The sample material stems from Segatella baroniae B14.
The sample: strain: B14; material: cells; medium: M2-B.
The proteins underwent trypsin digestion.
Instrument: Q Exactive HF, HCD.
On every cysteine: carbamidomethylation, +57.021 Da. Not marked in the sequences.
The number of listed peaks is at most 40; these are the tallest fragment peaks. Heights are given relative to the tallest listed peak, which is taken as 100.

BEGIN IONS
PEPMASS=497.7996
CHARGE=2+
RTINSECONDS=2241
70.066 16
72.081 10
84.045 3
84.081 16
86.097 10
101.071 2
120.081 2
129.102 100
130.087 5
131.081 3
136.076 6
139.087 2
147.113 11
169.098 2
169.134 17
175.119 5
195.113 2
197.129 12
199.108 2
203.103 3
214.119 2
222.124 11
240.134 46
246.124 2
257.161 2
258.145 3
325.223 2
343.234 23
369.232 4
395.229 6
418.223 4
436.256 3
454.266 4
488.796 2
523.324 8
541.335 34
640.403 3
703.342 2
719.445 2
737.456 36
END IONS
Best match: EKPVPTPVK (prob. 0.99)
Formula: C46H79N11O13; Error: -1.2 ppm; Share of listed intensity explained: 86%; Cleavages seen: 5 of 8; Protein match: Major outer membrane protein OmpA (PBR_1963, D8DWD3); Position in protein: 253-261; Species: Segatella baroniae; Measured neutral mass: 993.585 Da
Peak annotations: y1 = 147.113 | y3 = 343.234 | y5 = 541.335 | y6 = 640.403 | y7 = 737.456 | y7++ = 369.232 | b2 = 258.145 | b4 = 454.266 | y1-H2O = 129.102 | y1-NH3 = 130.087 | y3-H2O = 325.223 | y5-H2O = 523.324 | y7-H2O = 719.445 | b2-H2O = 240.134 | b4-H2O = 436.256 | precursor-H2O++ = 488.796 | PV-CO internal = 169.134 | PV internal = 197.129 | PT internal = 199.108 | PVPT internal = 395.229 | imm P = 70.066 | imm V = 72.081 | imm E-H2O = 84.045 | imm K-NH3 = 84.081